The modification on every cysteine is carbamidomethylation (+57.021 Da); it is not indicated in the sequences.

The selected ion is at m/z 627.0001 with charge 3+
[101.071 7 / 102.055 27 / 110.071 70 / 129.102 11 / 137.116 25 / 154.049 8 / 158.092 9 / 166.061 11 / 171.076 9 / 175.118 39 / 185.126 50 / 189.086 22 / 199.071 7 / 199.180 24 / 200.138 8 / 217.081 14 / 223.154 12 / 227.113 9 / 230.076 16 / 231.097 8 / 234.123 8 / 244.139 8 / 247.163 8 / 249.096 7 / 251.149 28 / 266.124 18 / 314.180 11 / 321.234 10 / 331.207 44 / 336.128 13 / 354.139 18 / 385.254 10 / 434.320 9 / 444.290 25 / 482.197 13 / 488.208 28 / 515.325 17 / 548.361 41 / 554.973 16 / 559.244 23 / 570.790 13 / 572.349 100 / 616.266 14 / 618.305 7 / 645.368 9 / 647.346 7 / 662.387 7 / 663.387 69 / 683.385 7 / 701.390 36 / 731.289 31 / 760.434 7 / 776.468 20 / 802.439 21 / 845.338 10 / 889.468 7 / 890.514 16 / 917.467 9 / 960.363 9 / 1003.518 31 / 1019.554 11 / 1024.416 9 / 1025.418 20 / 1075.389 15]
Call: SEHQK[+8.0142]LEENIDNIK[+8.0142]R[+10.0083]
Assignment confidence: 0.99
Theoretical neutral mass: 1877.9806 Da
Precursor mass error: -1.1 ppm
Matched intensity: 36%
Cleavages seen: 12 of 14
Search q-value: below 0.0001
Taxon: Homo sapiens
Observed mass: 1877.978 Da
Peak identities: immonium Q at 101.071 | immonium E at 102.055 | immonium H at 110.071 | y1 at 185.126 | a2 at 189.086 | b2-H2O at 199.071 | b2 at 217.081 | y2 at 321.234 | b3-H2O at 336.128 | b3 at 354.139 | y3 at 434.320 | b4 at 482.197 | y4 at 548.361 | y13+++ at 554.973 | b5 at 618.305 | y5 at 663.387 | y6 at 776.468 | y7 at 890.514 | y8 at 1019.554

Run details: Organism: Homo sapiens. Recorded for this sample: strain: HEK293T; material: nuclear extract pull-down; extract: mononucleosome pull-down, in-gel digest; bait: H2AK119ub1 mononucleosome and unmodified H2A mononucleosome mixed. Enzymatic digestion was performed using trypsin. How were the spectra acquired? On Q Exactive, using HCD.